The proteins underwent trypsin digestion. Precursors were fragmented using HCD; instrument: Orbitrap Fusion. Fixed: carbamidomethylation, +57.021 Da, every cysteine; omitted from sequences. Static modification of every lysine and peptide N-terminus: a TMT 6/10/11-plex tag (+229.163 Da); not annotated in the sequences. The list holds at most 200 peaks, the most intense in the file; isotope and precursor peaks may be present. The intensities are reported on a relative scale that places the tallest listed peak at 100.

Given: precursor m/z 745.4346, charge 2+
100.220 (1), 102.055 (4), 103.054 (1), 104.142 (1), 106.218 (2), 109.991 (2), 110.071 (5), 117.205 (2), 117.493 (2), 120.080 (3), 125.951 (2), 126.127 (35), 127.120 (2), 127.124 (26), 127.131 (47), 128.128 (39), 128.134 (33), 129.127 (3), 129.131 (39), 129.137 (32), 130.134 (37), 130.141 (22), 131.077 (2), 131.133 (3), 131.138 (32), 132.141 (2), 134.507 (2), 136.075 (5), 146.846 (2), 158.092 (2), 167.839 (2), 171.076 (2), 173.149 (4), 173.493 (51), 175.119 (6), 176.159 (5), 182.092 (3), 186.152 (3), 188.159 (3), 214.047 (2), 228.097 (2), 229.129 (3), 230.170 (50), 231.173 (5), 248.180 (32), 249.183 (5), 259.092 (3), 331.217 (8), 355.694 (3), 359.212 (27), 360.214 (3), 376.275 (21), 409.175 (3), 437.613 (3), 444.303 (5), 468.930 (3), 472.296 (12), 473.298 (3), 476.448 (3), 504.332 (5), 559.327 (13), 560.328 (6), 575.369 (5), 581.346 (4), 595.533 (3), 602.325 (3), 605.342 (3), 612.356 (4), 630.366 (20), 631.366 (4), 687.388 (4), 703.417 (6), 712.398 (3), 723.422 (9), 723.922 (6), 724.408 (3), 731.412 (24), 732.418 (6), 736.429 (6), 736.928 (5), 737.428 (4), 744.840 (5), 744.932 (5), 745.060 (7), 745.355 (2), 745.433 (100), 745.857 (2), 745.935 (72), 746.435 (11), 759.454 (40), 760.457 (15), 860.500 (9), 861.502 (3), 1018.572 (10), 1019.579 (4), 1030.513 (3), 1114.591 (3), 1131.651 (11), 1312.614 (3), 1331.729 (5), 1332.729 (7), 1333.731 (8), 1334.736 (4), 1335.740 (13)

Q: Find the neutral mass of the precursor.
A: That works out to 1488.855 Da: (m/z − 1.00728) × 2.

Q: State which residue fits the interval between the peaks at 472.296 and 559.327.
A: The gap comes to 87.031. The residue that fits is serine (S), residue mass 87.032.

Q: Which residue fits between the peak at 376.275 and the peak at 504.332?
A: The two peaks differ by 128.057; this matches glutamine (Q), residue mass 128.059.

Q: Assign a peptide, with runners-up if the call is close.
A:
* ELSATPSAQK	0.99

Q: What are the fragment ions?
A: y1+ at 376.275, y2+ at 504.332, y3+ at 575.369, y5+ at 759.454, y6+ at 860.500, y8+ at 1018.572, y9+ at 1131.651, b1+ at 359.212, b2+ at 472.296, b3+ at 559.327, b4+ at 630.366, b5+ at 731.412, b9+ at 1114.591, b4-H2O+ at 612.356, a1+ at 331.217, a2+ at 444.303, a5+ at 703.417, p-H2O++ at 736.429, p++ at 745.433, immonium E at 102.055, cleaved tag at 230.170, reporter ion at 126.127, reporter ion at 127.120, reporter ion at 127.124, reporter ion at 127.131, reporter ion at 128.128, reporter ion at 128.134, reporter ion at 129.127, reporter ion at 129.131, reporter ion at 129.137, reporter ion at 130.134, reporter ion at 130.141, reporter ion at 131.133, reporter ion at 131.138, reporter ion M+1 at 132.141, cleaved tag M+1 at 231.173, b1+ M+1 at 360.214, b2+ M+1 at 473.298, b3+ M+1 at 560.328, b4+ M+1 at 631.366, b5+ M+1 at 732.418, p-H2O++ M+1 at 736.928, p-H2O++ M+2 at 737.428, p++ M+1 at 745.935, p++ M+2 at 746.435, y5+ M+1 at 760.457, y6+ M+1 at 861.502, y8+ M+1 at 1019.579